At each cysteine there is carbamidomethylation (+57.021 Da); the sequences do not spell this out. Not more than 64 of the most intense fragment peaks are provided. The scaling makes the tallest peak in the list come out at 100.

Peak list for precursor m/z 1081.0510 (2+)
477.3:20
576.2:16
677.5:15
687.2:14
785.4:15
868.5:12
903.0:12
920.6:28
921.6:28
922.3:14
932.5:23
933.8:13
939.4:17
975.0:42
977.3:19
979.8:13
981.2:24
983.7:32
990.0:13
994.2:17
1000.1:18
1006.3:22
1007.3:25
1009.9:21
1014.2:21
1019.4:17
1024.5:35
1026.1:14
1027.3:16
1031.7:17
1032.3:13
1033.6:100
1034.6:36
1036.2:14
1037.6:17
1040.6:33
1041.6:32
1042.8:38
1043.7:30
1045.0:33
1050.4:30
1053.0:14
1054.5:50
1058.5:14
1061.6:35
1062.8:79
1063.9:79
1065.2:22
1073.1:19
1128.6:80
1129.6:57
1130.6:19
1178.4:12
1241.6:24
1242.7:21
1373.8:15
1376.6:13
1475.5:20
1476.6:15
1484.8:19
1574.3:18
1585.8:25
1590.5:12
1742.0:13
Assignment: DVYVVTDQIPVFVTM[Dioxidation]FQK [strong]
Mods: dioxidation on M15
Share of listed intensity explained: 31%
Bonds covered: 8 of 17
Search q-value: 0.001
Protein match: Transmembrane glycoprotein NMB (GPNMB, Q14956)
Location: 228-245
Order not fixed by the main ion series: D1-V4, D7-Q8, V13-K18
Peak annotations: 477.3 b4 | 576.2 b5 | 677.5 b6 | 785.4 y6 | 920.6 b8 | 932.5 y7 | 1031.7 y8 | 1033.6 b9 | 1034.6 b9 iso1 | 1128.6 y9 | 1129.6 y9 iso1 | 1241.6 y10 | 1242.7 y10 iso1 | 1376.6 b12 | 1484.8 y12 | 1585.8 y13

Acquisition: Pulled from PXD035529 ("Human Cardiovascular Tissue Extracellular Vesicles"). Conditions of this sample: organism: Homo sapiens; material: aortic valve tissue extracellular vesicles. The protease here was trypsin. Acquisition details: instrument Orbitrap Fusion Lumos, fragmentation CID. The fragment scans are low resolution (about ±0.5 m/z).